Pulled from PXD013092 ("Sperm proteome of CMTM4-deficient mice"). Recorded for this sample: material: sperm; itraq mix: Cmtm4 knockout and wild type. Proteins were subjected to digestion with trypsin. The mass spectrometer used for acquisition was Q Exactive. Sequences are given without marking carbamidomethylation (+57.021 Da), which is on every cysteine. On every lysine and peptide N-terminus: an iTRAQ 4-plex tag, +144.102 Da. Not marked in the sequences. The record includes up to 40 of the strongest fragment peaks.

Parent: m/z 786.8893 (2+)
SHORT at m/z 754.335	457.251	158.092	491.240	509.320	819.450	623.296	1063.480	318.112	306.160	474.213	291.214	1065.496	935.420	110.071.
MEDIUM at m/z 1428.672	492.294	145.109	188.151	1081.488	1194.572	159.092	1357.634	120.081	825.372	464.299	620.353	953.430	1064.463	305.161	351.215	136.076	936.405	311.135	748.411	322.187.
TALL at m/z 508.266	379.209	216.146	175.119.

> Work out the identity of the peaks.
175.119 → y1
322.187 → y2
508.266 → y3
623.296 → y4
754.335 → y5
825.372 → y6
953.430 → y7
1081.488 → y8
1194.572 → y9
1357.634 → y10
216.146 → b1
379.209 → b2
492.294 → b3
620.353 → b4
748.411 → b5
819.450 → b6
158.092 → y1-NH3
305.161 → y2-NH3
491.240 → y3-NH3
935.420 → y7-H2O
936.405 → y7-NH3
1063.480 → y8-H2O
1064.463 → y8-NH3
188.151 → a1
351.215 → a2
464.299 → a3
318.112 → internal AMD
120.081 → imm. F
136.076 → imm. Y
159.092 → imm. W
145.109 → cleaved tag

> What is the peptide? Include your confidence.
AYLQQAMDWFR
Posterior probability: 99%

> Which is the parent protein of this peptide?
Galactoside alpha-(1,2)-fucosyltransferase 1 (Fut1, O09160), residues 242 to 252.